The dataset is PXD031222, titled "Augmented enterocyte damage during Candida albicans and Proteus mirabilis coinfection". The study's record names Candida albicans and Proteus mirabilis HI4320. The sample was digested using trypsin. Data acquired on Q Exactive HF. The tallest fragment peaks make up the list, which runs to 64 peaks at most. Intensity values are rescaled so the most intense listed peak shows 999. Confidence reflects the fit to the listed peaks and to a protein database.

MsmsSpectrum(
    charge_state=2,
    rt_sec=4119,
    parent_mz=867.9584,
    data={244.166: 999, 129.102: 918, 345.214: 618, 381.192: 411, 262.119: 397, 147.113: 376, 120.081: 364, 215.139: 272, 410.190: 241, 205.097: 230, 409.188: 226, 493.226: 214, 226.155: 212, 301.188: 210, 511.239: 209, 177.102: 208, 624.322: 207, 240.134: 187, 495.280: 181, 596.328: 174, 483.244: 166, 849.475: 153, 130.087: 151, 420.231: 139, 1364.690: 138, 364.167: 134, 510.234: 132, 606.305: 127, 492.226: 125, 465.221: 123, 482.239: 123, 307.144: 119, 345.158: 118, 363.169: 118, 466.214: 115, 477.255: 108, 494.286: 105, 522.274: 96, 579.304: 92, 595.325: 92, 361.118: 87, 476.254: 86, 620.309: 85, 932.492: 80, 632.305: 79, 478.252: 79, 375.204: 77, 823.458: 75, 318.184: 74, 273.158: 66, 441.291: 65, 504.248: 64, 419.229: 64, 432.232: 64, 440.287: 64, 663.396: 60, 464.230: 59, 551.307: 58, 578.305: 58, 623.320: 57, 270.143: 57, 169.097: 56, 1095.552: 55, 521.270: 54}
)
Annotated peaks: y1-H2O+ 129.102 | y1-NH3+ 130.087 | y1+ 147.113 | a2+ 215.139 | y5+ 620.309 | y8+ 932.492 | y9+ 1095.552 | y12+ 1364.690
Best match: LEKPATYAQIC(cam)EAIK, probability 90%
Formula: C77H127N19O24S
Error: +0.0 ppm
Explained intensity: 19%
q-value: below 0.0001
Source protein: Glyceraldehyde-3-phosphate dehydrogenase (gapA, B4EXT7)
Species: Proteus mirabilis
Neutral mass: 1733.902 Da